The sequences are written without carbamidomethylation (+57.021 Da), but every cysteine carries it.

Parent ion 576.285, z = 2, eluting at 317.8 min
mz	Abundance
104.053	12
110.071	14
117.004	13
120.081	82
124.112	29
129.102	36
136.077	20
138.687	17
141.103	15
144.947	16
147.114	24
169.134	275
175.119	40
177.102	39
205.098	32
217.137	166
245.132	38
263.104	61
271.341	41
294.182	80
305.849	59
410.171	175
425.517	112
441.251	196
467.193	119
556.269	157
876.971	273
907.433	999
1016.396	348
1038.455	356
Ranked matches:
1) LMGFFDFFK (prob. 99%)
Formula: C59H78N10O12S | Backbone bonds with an ion: 6 of 8 | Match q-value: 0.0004 | Source protein: Protein O-glucosyltransferase 3 (POGLUT3, Q7Z4H8) | Residues: 358-366 | Species: Homo sapiens | Residues whose order the peaks leave open: G3-F5
Interpreted peaks: 907.433 -> y7, 1038.455 -> y8, 441.251 -> y3, 410.171 -> internal FFD, 217.137 -> a2, 556.269 -> y4, 467.193 -> internal GFFD, 120.081 -> imm(F), 294.182 -> y2, 263.104 -> internal FD, 177.102 -> internal GF-CO, 245.132 -> b2, 129.102 -> y1-H2O, 205.098 -> internal GF, 147.114 -> y1, 104.053 -> imm(M)

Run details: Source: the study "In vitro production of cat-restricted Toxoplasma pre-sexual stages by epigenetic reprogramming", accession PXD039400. The study's record names Homo sapiens and Toxoplasma gondii RH. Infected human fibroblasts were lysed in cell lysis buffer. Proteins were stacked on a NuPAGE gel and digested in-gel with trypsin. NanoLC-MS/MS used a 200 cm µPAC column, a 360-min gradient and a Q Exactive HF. Sample details: strain: RH AP2XII-1 mAID / AP2XI-2 mAID; material: infected human foreskin fibroblast cells; genotype: AP2XII-1 and AP2XI-2 conditional double knockdown (auxin-inducible degron); treatment: indole-3-acetic acid (AP2 depletion); time: 48 h; medium: DMEM with 10% fetal bovine serum. The proteins had been digested by trypsin. Acquired on Q Exactive HF.